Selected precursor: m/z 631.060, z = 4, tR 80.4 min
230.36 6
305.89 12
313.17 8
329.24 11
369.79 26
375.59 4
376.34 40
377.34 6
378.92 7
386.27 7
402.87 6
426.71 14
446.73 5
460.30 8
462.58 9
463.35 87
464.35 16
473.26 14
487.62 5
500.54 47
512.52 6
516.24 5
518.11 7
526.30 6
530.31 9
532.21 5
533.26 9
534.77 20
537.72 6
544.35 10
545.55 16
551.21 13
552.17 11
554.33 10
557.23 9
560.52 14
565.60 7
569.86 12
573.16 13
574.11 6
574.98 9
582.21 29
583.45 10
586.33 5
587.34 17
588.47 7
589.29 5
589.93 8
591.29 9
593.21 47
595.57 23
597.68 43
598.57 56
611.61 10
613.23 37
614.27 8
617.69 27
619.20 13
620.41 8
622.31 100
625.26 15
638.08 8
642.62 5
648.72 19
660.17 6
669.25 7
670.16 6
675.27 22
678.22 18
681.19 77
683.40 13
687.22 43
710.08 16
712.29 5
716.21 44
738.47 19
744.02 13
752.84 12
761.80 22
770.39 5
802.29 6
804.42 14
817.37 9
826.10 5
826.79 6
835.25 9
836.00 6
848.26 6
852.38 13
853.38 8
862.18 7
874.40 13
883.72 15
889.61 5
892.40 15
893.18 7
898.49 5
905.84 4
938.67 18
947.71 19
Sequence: [TMT6plex]-VPQALNFS[Phospho]PEESDSTFSK[TMT6plex], strong, 95%
Modifications: a TMT 6/10/11-plex tag on the N-terminus, phosphorylation on S8 and a TMT 6/10/11-plex tag on K18; Elemental formula: C103[13C]8H172N23[15N]2O39P; Cleavages seen: 6 of 17; Protein: G2 and S phase-expressed protein 1 (GTSE1, Q9NYZ3)
Interpreted peaks: 305.89 is y3++ | 329.24 is b1 | 376.34 is y1 | 377.34 is y1 iso1 | 463.35 is y2 | 464.35 is y2 iso1 | 526.30 is a3 | 554.33 is b3 | 738.47 is b5 | 761.80 is y11++ or b11++ | 892.40 is y13++

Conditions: The sample is from Homo sapiens. Sample details: strain: HEK293T; material: cells; extract: phosphopeptide enrichment (Fe-NTA); fraction: 6. Protease used: trypsin. Fragmentation was carried out by CID, with Orbitrap Fusion Lumos as the instrument. Low-resolution MS/MS; allow 0.5 m/z on fragment masses.